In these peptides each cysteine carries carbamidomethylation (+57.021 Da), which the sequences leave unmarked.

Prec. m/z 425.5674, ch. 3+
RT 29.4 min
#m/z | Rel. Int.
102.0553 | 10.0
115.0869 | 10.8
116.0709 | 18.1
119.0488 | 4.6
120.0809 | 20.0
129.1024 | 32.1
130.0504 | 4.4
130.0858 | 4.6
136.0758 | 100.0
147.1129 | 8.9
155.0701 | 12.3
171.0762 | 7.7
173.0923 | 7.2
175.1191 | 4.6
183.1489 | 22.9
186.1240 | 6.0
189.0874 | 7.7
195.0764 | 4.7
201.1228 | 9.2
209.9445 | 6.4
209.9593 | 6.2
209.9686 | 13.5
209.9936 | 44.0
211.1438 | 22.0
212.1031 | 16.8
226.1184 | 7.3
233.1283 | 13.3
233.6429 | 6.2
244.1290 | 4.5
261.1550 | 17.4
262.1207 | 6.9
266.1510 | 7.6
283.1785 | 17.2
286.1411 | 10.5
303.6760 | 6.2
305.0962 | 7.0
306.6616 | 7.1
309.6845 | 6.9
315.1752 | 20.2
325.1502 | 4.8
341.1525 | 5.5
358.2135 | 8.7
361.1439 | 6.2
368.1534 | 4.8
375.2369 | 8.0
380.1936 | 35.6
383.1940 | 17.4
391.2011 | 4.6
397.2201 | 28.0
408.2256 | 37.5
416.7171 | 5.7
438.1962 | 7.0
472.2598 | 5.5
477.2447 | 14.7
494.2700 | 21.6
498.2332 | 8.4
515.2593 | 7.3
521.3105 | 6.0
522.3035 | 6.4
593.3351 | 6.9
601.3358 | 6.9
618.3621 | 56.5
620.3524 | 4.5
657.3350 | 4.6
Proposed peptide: GKPNPYPIFNK, 99%
Modified residues: none
Molecular formula: C61H91N15O15
Theoretical neutral mass: 1273.6819 Da
Explained intensity: 60%
Bond coverage: 9 of 10
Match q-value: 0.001
Source protein: Protein dcd1B (dcd1B, Q54CS6)
Organism: Dictyostelium discoideum
Peak assignments:
immonium F	120.0809
y1-H2O	129.1024
y1-NH3	130.0858
immonium Y	136.0758
y1	147.1129
int(PI-CO)	183.1489
b2	186.1240
int(PI)	211.1438
int(PN)	212.1031
y2-NH3	244.1290
y2	261.1550
int(FN)	262.1207
b3-NH3	266.1510
b3	283.1785
y5++	309.6845
int(PIF)	358.2135
b4-NH3	380.1936
y3-NH3	391.2011
b4	397.2201
y3	408.2256
int(PIFN)	472.2598
b5-NH3	477.2447
b5	494.2700
y4	521.3105
y5-NH3	601.3358
y5	618.3621
b6	657.3350

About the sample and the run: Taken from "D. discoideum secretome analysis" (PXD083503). The biological material was derived from Dictyostelium discoideum. Sample details: material: culture supernatant (secretome); treatment: starvation; time: 6 h; medium: phosphate buffer-sorbitol with 100 µM CaCl2. The proteins were cleaved with trypsin. Note that the instrument was Q Exactive.